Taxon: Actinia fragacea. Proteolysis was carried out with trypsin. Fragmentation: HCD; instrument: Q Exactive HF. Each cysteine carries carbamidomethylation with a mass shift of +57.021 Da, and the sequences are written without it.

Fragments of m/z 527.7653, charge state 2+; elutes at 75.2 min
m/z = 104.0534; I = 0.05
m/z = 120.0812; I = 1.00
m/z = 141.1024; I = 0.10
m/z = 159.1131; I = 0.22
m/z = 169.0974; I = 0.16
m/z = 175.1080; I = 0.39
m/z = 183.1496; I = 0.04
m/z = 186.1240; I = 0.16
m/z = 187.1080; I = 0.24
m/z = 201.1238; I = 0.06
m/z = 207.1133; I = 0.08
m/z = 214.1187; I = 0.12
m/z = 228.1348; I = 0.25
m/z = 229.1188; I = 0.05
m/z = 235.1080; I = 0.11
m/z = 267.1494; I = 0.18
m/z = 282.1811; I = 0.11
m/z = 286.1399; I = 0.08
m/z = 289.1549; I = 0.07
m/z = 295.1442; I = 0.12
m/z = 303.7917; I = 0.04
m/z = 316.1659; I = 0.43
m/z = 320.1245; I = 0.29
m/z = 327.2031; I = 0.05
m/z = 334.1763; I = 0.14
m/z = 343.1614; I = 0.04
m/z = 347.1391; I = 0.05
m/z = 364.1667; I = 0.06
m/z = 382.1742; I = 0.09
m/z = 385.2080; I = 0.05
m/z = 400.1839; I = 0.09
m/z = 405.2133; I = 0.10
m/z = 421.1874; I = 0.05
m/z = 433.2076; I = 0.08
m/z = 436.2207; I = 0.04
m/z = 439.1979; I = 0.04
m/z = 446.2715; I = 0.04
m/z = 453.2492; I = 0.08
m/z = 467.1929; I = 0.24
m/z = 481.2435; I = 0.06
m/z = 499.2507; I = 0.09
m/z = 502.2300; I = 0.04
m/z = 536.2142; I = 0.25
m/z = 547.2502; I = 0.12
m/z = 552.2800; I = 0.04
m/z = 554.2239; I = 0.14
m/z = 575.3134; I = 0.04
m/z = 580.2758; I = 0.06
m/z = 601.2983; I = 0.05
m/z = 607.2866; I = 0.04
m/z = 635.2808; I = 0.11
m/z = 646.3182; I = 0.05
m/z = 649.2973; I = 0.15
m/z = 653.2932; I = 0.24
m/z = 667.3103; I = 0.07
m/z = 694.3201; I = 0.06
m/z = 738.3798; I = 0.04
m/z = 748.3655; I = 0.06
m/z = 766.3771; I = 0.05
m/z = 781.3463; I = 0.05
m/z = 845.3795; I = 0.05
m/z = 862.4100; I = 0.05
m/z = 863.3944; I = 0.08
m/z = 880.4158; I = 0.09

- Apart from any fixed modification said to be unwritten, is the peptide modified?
  No.

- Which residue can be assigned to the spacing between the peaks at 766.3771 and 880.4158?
  A gap of 114.0387 fits asparagine (N), residue mass 114.0429.

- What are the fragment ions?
  * 120.08 = Imm-F
* 159.11 = a2
* 169.10 = b2-H2O
* 175.11 = y2
* 186.12 = int. NV-CO
* 187.11 = b2
* 201.12 = int. DL-CO
* 207.11 = int. SF-CO
* 214.12 = int. NV
* 228.13 = int. LN
* 229.12 = int. DL
* 235.11 = int. SF
* 267.15 = int. FF-CO
* 286.14 = int. GDL
* 295.14 = int. FF
* 316.17 = b3-H2O
* 320.12 = int. FGD
* 327.20 = int. LNV
* 334.18 = b3
* 343.16 = int. DLN
* 364.17 = int. SFF-H2O
* 382.17 = int. SFF
* 385.21 = y4-NH3
* 400.18 = int. GDLN
* 433.21 = int. FGDL
* 439.20 = int. SFFG
* 453.25 = a4
* 467.19 = int. FFGD
* 481.24 = b4
* 499.25 = y5-H2O
* 635.28 = b6-H2O
* 653.29 = b6
* 738.38 = a7
* 748.37 = b7-H2O
* 766.38 = b7
* 862.41 = b8-H2O
* 863.39 = b8-NH3
* 880.42 = b8

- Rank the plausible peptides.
  * VSFFGDLNVG - 99%

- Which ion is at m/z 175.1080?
  Ion: y2. m/z: 175.1080. Corresponds to the last 2 residues (VG), charge 1+.

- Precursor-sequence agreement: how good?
  The error is +2.8 ppm relative to the theoretical m/z of 527.7638.

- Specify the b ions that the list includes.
  b2, b3, b4, b6, b7 and b8.

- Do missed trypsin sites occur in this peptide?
  Missed cleavages: none.